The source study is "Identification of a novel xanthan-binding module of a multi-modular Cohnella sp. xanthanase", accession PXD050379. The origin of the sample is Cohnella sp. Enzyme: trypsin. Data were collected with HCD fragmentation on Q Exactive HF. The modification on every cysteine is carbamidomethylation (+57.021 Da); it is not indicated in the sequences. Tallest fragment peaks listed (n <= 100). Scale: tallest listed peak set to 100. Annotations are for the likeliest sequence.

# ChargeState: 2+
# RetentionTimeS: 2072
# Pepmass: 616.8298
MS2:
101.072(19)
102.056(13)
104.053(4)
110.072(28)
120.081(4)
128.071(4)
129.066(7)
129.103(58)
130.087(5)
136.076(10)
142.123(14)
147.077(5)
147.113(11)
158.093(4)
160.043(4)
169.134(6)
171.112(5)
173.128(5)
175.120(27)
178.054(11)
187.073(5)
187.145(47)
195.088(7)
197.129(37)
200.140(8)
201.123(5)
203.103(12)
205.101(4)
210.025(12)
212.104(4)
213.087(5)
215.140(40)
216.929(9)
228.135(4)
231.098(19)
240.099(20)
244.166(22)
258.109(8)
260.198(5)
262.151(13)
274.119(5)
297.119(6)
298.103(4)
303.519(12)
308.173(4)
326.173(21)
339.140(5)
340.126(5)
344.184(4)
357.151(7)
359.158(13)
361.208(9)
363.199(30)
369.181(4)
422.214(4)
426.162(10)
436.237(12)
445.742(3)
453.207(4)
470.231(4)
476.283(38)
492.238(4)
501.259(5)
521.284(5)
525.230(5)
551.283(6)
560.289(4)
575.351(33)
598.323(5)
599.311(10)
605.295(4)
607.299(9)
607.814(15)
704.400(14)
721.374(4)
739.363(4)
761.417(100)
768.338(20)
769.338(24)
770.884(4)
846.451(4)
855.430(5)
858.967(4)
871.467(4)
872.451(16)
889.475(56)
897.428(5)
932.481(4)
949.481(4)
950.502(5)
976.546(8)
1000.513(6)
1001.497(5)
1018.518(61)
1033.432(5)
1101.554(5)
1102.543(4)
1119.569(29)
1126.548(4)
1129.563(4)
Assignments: Imm-Q at 101.072; Imm-E at 102.056; y1-NH3 at 158.093; y1 at 175.120; internal-GE at 187.073; a2 at 187.145; b2-H2O at 197.129; internal-TE-CO at 203.103; internal-TE-H2O at 213.087; b2 at 215.140; internal-TE at 231.098; internal-EQ-H2O at 240.099; internal-EQ at 258.109; y2 at 262.151; b3-H2O at 326.173; b3 at 344.184; internal-TEQ at 359.158; y3 at 363.199; y8-H2O++ at 436.237; y4 at 476.283; y10-H2O++ at 551.283; y10++ at 560.289; y5 at 575.351; y6 at 704.400; b7-H2O at 739.363; y7 at 761.417; y8-H2O at 871.467; y8-NH3 at 872.451; y8 at 889.475; y9-H2O at 1000.513; y9-NH3 at 1001.497; y9 at 1018.518; y10-H2O at 1101.554; y10-NH3 at 1102.543; y10 at 1119.569
Putative peptide: ITEQGEVLTSR
Conf.: 99%
Modifications: none | Mass error: +3.4 ppm | Share of listed intensity explained: 59% | Bond coverage: 10 of 10 | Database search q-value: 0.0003 | Protein match: Phosphoenolpyruvate carboxylase (ppc, A0ABT6TCB8) | Position in protein: 650-660 | Neutral mass: 1231.645 Da
Further peaks fit a co-eluting peptide: HGINVQASAAKPYSMDR, 3+, precursor 615.64. Ions: b2 at 195.088; b3 at 308.173; b4 at 422.214; b5 at 521.284; y6 at 768.338; b10 at 949.481